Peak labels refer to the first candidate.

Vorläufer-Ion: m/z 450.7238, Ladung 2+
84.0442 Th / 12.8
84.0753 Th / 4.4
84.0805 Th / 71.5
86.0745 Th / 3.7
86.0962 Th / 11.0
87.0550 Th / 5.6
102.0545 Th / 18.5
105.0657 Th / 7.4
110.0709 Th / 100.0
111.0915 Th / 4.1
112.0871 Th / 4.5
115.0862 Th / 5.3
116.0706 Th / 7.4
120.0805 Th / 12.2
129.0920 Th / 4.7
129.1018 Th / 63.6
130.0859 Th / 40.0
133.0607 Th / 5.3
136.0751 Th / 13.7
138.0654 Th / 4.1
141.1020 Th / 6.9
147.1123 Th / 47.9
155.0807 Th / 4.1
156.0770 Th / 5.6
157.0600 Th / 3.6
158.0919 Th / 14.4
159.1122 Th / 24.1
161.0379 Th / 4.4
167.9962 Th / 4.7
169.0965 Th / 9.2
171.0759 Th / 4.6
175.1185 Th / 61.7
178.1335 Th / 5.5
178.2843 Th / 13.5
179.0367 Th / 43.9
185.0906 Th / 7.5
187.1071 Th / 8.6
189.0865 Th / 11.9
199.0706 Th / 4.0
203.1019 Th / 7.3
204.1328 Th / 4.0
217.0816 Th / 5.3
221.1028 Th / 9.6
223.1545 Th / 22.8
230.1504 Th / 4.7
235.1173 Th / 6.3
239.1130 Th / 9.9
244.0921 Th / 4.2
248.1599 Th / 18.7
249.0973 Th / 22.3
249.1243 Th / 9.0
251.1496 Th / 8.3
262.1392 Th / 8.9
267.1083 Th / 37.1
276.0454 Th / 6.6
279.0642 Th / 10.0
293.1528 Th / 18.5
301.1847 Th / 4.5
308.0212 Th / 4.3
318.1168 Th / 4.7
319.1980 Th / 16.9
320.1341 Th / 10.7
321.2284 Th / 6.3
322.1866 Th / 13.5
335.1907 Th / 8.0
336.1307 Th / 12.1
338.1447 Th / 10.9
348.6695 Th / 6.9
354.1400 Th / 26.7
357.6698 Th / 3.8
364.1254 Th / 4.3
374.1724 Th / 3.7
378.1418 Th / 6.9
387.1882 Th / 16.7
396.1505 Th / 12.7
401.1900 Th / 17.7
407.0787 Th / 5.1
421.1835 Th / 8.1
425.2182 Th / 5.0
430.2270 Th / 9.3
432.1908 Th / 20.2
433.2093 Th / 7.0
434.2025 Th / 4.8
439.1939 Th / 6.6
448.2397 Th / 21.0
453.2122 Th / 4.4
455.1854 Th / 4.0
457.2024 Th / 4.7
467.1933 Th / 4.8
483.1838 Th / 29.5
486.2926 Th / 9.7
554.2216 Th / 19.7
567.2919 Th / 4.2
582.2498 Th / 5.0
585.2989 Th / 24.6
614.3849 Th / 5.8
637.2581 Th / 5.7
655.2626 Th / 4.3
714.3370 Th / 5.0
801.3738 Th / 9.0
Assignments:
ion	m/z
y1 +K	147.1123
y2 +T	248.1599
y3 +A	319.1980
y4 +E	448.2397
y5 +H	585.2989
y5(2+)	293.1528
y6 +E	714.3370
y6(2+)	357.6698
y7 +S	801.3738
y7(2+)	401.1900
b2 +VS	187.1071
b4 +EH	453.2122
b5 +E	582.2498
y1-H2O	129.1018
y1-NH3	130.0859
y2-H2O	230.1504
y3-H2O	301.1847
y4-H2O	430.2270
y5-H2O	567.2919
y6-H2O(2+)	348.6695
b2-H2O	169.0965
a2	159.1122
HEA-H2O internal	320.1341
SEH-H2O internal	336.1307
HEA internal	338.1447
SEH internal	354.1400
EHE-H2O internal	378.1418
EHE internal	396.1505
HEAT internal	439.1939
SEHE internal	483.1838
Imm-E-H2O	84.0442
Imm-K-NH3	84.0805
Imm-E	102.0545
Imm-H	110.0709
Interpretation: VSEHEATK, very strong, 99%
Mods: none
Calculated monoisotopic mass: 899.4349 Da
Explained intensity: 52%
Bond coverage: 7 of 7
Protein match: Serotransferrin (TF, P02787)
Residues: 30-37
Measured neutral mass: 899.433 Da
Order not shown by the fragments: none

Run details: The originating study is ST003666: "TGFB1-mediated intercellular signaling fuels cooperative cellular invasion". The sample comes from Homo sapiens. Sample details: material: conditioned medium; strain: follower subpopulation. The proteins underwent trypsin digestion. Peptides were fragmented with HCD and the spectra were recorded on Thermo Orbitrap Fusion Lumos Tribrid.